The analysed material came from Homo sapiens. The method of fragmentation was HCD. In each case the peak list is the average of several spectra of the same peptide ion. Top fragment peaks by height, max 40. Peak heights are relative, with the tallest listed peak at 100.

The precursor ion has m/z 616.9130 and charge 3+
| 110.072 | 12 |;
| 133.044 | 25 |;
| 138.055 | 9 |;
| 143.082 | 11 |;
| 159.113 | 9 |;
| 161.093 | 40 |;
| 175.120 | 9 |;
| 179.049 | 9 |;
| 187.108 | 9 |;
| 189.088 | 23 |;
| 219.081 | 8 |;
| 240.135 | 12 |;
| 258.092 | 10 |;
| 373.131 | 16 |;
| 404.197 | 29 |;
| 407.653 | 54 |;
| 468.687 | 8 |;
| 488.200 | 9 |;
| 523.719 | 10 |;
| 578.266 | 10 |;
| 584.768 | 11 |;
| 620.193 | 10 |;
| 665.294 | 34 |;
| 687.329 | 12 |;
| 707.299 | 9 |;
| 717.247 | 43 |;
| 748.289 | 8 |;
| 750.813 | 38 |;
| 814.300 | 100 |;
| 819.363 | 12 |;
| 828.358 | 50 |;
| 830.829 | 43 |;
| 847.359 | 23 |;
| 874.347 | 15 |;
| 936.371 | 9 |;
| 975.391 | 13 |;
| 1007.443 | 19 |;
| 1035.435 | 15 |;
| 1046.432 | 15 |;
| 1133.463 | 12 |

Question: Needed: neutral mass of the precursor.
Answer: Neutral mass: 1847.717 Da; formula: (m/z − 1.00728) × 3.

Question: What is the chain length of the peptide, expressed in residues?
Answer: Peptide length = 16 residues.

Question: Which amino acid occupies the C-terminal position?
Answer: C = cysteine.

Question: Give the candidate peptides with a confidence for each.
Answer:
1. TSC(cam)SSRPC(cam)VPPSC(cam)HGC(cam)	0.99

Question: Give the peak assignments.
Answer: y1 +C(cam) (179.05) | y3 +HG (373.13) | y5 +SC(cam) (620.19) | y6 +P (717.25) | y7 +P (814.30) | y7++ (407.65) | y12++ (707.30) | y13++ +S (750.81) | y14++ +C(cam) (830.83) | y15++ +S (874.35) | b2 +TS (189.09) | b8 (936.37) | b8++ (468.69) | b9 +V (1035.44) | a2 (161.09) | a9 (1007.44) | internal PC(cam) (258.09) | Imm-H (110.07) | Imm-C(cam) (133.04)